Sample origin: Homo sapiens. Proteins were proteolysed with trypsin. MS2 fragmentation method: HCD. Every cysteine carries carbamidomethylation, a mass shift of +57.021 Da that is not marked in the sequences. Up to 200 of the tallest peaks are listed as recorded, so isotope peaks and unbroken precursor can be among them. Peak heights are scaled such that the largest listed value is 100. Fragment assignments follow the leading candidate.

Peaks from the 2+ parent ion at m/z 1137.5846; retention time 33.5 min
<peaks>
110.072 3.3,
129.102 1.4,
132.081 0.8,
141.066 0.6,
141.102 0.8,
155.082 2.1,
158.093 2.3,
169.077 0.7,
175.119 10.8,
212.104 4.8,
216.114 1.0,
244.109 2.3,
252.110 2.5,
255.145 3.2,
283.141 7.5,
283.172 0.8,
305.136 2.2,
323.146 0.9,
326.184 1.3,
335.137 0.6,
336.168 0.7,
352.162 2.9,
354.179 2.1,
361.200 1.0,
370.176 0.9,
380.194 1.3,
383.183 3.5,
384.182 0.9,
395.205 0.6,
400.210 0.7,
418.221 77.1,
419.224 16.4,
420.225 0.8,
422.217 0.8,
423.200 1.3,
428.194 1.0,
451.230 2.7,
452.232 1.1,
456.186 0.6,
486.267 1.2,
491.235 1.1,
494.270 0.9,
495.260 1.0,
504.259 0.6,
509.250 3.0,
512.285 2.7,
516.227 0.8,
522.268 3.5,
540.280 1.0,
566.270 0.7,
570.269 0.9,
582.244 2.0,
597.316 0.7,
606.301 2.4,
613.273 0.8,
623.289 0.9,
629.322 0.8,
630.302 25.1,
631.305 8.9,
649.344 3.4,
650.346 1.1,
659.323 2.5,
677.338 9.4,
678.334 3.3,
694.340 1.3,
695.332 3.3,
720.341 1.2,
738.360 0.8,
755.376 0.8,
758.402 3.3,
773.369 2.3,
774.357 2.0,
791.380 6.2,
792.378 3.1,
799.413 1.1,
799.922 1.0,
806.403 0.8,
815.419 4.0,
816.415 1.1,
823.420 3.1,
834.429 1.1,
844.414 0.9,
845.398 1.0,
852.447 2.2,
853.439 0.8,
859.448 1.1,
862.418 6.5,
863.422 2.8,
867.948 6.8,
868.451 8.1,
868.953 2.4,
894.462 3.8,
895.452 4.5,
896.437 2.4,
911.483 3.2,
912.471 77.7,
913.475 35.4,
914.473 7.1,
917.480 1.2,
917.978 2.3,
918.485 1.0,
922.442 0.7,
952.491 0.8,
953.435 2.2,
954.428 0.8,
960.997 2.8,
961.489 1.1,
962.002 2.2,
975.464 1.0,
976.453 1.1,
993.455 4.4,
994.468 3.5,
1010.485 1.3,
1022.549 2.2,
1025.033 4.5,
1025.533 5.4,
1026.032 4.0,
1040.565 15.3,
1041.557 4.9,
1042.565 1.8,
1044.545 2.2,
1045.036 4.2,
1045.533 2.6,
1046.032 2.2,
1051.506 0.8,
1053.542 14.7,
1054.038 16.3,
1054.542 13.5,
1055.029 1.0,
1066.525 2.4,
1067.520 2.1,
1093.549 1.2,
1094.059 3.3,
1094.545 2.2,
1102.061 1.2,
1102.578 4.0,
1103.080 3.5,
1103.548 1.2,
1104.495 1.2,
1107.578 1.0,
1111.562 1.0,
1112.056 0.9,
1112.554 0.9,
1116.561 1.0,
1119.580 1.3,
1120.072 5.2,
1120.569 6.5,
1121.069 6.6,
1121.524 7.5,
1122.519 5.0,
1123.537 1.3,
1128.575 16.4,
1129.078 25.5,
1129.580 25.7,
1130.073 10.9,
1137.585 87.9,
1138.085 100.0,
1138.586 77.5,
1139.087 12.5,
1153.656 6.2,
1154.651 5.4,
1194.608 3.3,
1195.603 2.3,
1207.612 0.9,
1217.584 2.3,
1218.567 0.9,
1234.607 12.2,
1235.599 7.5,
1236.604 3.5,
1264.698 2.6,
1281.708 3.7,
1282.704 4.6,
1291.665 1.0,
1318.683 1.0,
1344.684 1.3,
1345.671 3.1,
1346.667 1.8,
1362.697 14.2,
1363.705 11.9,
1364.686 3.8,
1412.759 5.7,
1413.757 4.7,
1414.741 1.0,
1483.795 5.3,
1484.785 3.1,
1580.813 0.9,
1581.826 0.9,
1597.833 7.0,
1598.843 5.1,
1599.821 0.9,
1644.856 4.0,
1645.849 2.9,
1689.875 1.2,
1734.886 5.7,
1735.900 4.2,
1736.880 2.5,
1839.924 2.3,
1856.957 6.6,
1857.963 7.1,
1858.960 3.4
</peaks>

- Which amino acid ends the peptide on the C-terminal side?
  R = arginine.

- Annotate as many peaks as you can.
  175.119 → y1
361.200 → y2
418.221 → y3
630.302 → y5
758.402 → y6
815.419 → y7
912.471 → y8
1040.565 → y9
1153.656 → y10
1281.708 → y11
1412.759 → y12
1483.795 → y13
1597.833 → y14
799.413 → y14²⁺
1734.886 → y15
867.948 → y15²⁺
917.480 → y16²⁺
960.997 → y17²⁺
1025.033 → y19²⁺
1053.542 → y20²⁺
1102.061 → y21²⁺
283.141 → b4
354.179 → b5
540.280 → b7
677.338 → b8
791.380 → b9
862.418 → b10
993.455 → b11
1121.524 → b12
1234.607 → b13
1362.697 → b14
1644.856 → b17
1856.957 → b19
158.093 → y1-NH3
400.210 → y3-H2O
516.227 → y4-NH3
613.273 → y5-NH3
895.452 → y8-NH3
1264.698 → y11-NH3
1580.813 → y14-NH3
952.491 → y17-NH3²⁺
1044.545 → y20-H2O²⁺
1045.036 → y20-NH3²⁺
1093.549 → y21-NH3²⁺
336.168 → b5-H2O
423.200 → b6-H2O
522.268 → b7-H2O
659.323 → b8-H2O
773.369 → b9-H2O
774.357 → b9-NH3
844.414 → b10-H2O
845.398 → b10-NH3
1104.495 → b12-NH3
1217.584 → b13-NH3
1344.684 → b14-H2O
1345.671 → b14-NH3
1839.924 → b19-NH3
141.102 → a2
255.145 → a4
326.184 → a5
512.285 → a7
649.344 → a8
834.429 → a10
1128.575 → precursor-H2O²⁺
1129.078 → precursor-NH3²⁺
1137.585 → precursor²⁺
155.082 → int PG
212.104 → int PGG
216.114 → int GW-CO
244.109 → int GW
252.110 → int HN
323.146 → int HNA
370.176 → int PGGAS
395.205 → int ASVH
422.217 → int VHNA
456.186 → int PN[+0.9840]GW
495.260 → int PGKPN[+0.9840]
110.072 → imm(H)
419.224 → y3 M+1
420.225 → y3 M+2
631.305 → y5 M+1
650.346 → a8 M+1
792.378 → b9 M+1
816.415 → y7 M+1
863.422 → b10 M+1
868.451 → y15²⁺ M+1
868.953 → y15²⁺ M+2
913.475 → y8 M+1
914.473 → y8 M+2
917.978 → y16²⁺ M+1
918.485 → y16²⁺ M+2
1025.533 → y19²⁺ M+1
1026.032 → y19²⁺ M+2
1045.533 → y20-NH3²⁺ M+1
1046.032 → y20-NH3²⁺ M+2
1054.038 → y20²⁺ M+1
1054.542 → y20²⁺ M+2
1122.519 → b12 M+1
1129.580 → precursor-NH3²⁺ M+1
1130.073 → precursor-NH3²⁺ M+2
1138.085 → precursor²⁺ M+1
1138.586 → precursor²⁺ M+2
1139.087 → precursor²⁺ M+3
1154.651 → y10 M+1
1282.704 → y11 M+1
1346.667 → b14-NH3 M+1
1363.705 → b14 M+1
1413.757 → y12 M+1
1581.826 → y14-NH3 M+1
1598.843 → y14 M+1
1645.849 → b17 M+1
1735.900 → y15 M+1
1857.963 → b19 M+1
1858.960 → b19 M+2

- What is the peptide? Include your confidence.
  APGGASVHNAMQLKPGKPN[+0.9840]GWR [99%]